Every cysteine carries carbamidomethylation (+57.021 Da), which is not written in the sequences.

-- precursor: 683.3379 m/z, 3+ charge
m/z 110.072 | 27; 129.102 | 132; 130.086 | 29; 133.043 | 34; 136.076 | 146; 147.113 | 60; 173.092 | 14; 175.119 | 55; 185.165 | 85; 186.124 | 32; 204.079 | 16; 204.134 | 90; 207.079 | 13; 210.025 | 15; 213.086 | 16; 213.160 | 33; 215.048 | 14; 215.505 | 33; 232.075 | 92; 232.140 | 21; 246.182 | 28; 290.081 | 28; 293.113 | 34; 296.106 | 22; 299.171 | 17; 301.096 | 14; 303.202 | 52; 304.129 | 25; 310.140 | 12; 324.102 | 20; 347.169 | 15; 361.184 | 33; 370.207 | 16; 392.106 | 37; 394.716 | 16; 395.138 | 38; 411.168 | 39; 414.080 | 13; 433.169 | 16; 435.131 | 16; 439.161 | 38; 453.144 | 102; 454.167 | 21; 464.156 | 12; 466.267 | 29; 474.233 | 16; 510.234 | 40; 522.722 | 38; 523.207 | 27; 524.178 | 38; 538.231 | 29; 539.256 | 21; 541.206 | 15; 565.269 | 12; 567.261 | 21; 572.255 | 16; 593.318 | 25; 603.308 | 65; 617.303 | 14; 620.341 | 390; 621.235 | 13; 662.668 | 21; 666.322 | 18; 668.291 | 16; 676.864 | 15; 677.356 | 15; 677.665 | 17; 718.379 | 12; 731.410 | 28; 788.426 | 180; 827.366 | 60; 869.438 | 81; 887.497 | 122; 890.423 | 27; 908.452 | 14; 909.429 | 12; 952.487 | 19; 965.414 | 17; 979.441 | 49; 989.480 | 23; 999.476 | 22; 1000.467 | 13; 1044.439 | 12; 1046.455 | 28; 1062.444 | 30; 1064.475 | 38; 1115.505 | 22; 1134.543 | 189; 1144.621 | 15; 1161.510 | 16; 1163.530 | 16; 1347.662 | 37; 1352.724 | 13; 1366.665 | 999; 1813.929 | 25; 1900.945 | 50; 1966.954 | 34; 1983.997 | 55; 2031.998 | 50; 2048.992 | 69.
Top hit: M(+15.99)SGGD(-18.01)HIHAGTVVGKLEGER (55%); else M(+15.99)S(-18.01)GGDHIHAGTVVGKLEGER (30%)
Measured neutral mass: 2046.992 Da
Peaks accounted for (top candidate): y7 788.426; y8 887.497; y5 603.308; y1 175.119; y19 1900.945; b11-H2O^2 522.722; y3 361.184; b11 1062.444; y6 731.410; imm. H 110.072; y18 1813.929; precursor-NH3^3 677.665; b12-H2O^2 572.255; y7^2 394.716; b12 1161.510; y13^2 676.864; y11 1144.621; a2 207.079; y13 1352.724; b11-H2O 1044.439

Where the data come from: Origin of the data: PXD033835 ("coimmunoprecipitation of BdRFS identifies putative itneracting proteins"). The sample was obtained from Brachypodium distachyon. Recorded for this sample: material: leaf; health: healthy; extract: co-immunoprecipitation eluate, in-gel trypsin digest. Proteins were digested with trypsin. Spectrometer: Q Exactive HF. Fragments with a clear isotope pattern were recalculated as singly charged ions.